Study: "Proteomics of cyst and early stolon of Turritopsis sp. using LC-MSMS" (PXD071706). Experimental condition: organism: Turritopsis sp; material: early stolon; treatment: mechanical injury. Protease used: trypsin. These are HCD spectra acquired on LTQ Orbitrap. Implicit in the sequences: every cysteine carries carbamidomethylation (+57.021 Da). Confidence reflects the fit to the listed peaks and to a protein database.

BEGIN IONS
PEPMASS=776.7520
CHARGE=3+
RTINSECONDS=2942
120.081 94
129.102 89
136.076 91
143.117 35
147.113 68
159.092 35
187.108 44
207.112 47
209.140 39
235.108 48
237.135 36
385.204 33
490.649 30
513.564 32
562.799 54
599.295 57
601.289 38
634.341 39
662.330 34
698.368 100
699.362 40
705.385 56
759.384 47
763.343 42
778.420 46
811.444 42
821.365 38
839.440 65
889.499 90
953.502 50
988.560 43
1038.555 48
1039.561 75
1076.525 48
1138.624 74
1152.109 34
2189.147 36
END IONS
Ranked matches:
  HVYAQVIAANGSEVIAAASTVEK [99%]
Chemical formula: C102H166N28O34; Calculated mass: 2327.2121 Da; Mass error: +9.5 ppm; Backbone bonds with an ion: 11 of 22; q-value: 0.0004; Neutral mass: 2327.234 Da
Ions assigned:
  129.102 y1-H2O
  136.076 imm Y
  147.113 y1
  207.112 internal YA-CO
  209.140 a2
  235.108 internal YA
  237.135 b2
  562.799 b11^2+
  599.295 b5
  634.341 y6
  662.330 b13-NH3^2+
  698.368 b6
  705.385 y7
  759.384 y16^2+
  811.444 b7
  839.440 b17-NH3^2+
  889.499 y9
  953.502 b9
  988.560 y10